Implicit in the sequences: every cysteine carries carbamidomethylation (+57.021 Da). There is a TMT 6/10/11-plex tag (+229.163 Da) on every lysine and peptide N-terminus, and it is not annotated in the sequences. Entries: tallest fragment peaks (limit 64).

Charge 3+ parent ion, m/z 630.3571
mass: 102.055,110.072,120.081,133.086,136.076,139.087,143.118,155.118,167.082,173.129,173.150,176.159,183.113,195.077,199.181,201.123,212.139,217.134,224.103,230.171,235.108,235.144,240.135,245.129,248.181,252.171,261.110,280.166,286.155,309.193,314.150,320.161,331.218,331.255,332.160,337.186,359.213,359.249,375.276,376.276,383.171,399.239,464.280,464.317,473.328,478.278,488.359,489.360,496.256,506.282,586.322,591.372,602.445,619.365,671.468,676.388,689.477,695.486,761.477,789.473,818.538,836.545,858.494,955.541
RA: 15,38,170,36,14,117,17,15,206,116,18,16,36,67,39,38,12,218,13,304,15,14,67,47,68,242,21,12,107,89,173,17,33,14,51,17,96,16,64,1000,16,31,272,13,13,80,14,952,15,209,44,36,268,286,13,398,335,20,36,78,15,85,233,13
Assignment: EFLGLS[Phospho]PFSLIK
P(correct): 99%
Modifications: phosphorylation on S6
Error: -1.2 ppm
Share of listed intensity explained: 74%
Observed mass: 1888.049 Da
Residues the ladder does not order: S6-P7
Assignments:
- 376.276: y1
- 489.360: y2
- 602.445: y3
- 689.477: y4
- 836.545: y5
- 359.213: b1
- 506.282: b2
- 619.365: b3
- 676.388: b4
- 789.473: b5
- 359.249: y1-NH3
- 671.468: y4-H2O
- 818.538: y5-H2O
- 858.494: b6-H3PO4
- 955.541: b7-H3PO4
- 331.218: a1
- 591.372: a3
- 761.477: a5
- 173.129: int(SL-CO)
- 183.113: int(SL-H2O)
- 201.123: int(SL)
- 217.134: int(PF-CO)
- 235.108: int(FS)
- 245.129: int(PF)
- 314.150: int(PFS-H2O)
- 332.160: int(PFS)
- 102.055: immonium E
- 120.081: immonium F
- 230.171: tag ion

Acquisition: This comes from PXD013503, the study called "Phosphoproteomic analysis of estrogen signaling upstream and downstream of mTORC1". The sample under study is from Homo sapiens. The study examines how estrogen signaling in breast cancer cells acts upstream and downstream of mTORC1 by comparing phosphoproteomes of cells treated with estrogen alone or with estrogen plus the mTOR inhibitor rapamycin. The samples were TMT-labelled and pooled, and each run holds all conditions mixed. Run on Q Exactive.